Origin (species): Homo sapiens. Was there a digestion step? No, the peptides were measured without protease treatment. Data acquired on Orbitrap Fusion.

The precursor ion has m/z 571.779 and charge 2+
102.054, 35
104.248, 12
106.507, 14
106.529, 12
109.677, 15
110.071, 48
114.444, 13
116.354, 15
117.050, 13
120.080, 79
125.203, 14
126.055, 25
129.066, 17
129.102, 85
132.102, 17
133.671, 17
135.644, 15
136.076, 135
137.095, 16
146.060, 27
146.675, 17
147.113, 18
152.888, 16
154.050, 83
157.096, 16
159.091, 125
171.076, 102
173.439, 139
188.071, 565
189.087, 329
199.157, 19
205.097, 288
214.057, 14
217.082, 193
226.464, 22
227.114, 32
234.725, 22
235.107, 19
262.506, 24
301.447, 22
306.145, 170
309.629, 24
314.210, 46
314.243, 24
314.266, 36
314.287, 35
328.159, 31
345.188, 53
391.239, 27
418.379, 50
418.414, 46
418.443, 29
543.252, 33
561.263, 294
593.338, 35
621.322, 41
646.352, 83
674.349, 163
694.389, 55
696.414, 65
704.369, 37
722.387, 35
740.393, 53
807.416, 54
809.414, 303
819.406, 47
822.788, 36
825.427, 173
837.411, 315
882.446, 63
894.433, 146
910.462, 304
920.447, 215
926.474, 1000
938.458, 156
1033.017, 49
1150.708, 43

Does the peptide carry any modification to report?
Modifications to report: none.

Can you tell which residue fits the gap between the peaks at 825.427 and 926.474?
The interval measures 101.047 and matches threonine (T), residue mass 101.048.

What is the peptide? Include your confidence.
{"SETSRIYTW": "firm"}

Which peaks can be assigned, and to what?
926.47 y7 | 189.09 a2 | 837.41 b7 | 910.46 a8 | 809.41 a7 | 561.26 b5 | 205.10 y1 | 920.45 b8-H2O | 217.08 b2 | 825.43 y6 | 306.15 y2 | 674.35 b6 | 938.46 b8 | 136.08 imm. Y | 159.09 imm. W | 646.35 a6 | 807.42 y6-H2O | 345.19 int. TSR | 819.41 b7-H2O | 102.05 imm. E | 543.25 b5-H2O

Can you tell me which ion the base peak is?
For m/z 926.474, the assignment is y7: the last 7 residues (TSRIYTW), charge 1+.

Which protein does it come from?
Rab effector Noc2 (RPH3AL, Q9UNE2), residues 192 to 200.

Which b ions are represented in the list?
b2, b5, b6, b7 and b8.